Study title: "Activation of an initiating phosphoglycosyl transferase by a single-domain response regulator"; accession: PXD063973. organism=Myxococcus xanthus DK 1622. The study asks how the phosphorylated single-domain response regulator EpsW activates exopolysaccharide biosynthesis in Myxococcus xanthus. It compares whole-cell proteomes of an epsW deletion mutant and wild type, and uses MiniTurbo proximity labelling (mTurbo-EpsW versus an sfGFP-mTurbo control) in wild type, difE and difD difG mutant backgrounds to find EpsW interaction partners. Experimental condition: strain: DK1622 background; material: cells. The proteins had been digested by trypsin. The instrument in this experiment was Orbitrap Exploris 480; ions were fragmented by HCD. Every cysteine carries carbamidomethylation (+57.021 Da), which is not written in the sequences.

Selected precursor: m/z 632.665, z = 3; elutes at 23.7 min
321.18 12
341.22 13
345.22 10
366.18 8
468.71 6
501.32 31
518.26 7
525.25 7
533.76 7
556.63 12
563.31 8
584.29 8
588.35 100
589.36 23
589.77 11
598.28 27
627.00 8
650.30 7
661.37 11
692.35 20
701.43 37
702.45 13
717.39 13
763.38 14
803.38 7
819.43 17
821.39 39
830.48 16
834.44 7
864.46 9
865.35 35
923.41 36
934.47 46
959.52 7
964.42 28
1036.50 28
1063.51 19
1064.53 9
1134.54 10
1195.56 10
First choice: DLHDKLTNEEISGVLGR
Posterior probability: 99%
Modified residues: none | Calculated mass: 1894.9749 Da | Share of listed intensity explained: 40% | Bond coverage: 8 of 16 | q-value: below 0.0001 | Organism: Myxococcus xanthus | Neutral mass: 1894.973 Da
Peak labels:
- 588.35: y6
- 701.43: y7
- 501.32: y5
- 598.28: b10++
- 830.48: y8
- 556.63: y15+++
- 589.77: b10-NH3++
- 345.22: y3
- 1195.56: b10
- 627.00: parent-NH3+++
- 366.18: b3
- 834.44: y15++
- 959.52: y9
- 533.76: b9++
- 525.25: b9-NH3++
Further peaks fit a co-eluting peptide: NLLCLDTEASK (2+), giving b3 341.22, y6 650.30, y7 763.38, y8 923.41, y9 1036.50